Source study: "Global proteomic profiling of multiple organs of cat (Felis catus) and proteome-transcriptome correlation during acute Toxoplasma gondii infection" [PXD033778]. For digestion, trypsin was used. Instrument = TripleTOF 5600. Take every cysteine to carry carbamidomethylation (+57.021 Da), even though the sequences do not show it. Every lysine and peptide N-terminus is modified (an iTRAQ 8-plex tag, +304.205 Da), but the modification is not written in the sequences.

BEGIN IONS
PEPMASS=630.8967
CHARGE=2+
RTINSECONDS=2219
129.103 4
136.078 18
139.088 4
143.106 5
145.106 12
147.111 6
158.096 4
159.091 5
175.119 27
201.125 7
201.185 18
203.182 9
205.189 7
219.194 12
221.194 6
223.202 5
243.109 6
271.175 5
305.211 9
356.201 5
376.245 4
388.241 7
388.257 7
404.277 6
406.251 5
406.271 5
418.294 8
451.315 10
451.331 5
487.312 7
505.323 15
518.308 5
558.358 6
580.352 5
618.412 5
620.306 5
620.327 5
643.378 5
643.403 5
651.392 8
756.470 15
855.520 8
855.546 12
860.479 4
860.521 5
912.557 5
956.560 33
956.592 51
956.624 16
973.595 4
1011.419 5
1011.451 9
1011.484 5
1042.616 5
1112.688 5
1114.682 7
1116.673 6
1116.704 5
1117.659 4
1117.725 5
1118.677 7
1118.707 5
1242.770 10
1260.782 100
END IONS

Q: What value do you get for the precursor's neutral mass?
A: 1259.779 Da. Working: subtract the proton mass 1.00728 from the m/z, then multiply by 2.

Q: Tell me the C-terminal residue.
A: Arginine [R].

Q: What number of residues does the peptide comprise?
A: Length: 8 residues.

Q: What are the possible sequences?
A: TVLNQILR (prob. 0.98)

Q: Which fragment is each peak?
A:
b6-NH3	956.560
y1	175.119
y6	756.470
b2	505.323
y7	855.546
whole tag	305.211
b2-H2O	487.312
y5	643.378
y2-NH3	271.175
b3	618.412
b5	860.521
b6	973.595
y1-NH3	158.096

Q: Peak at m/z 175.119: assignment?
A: m/z 175.119 is labelled y1, which refers to the last residue (R), charge 1+.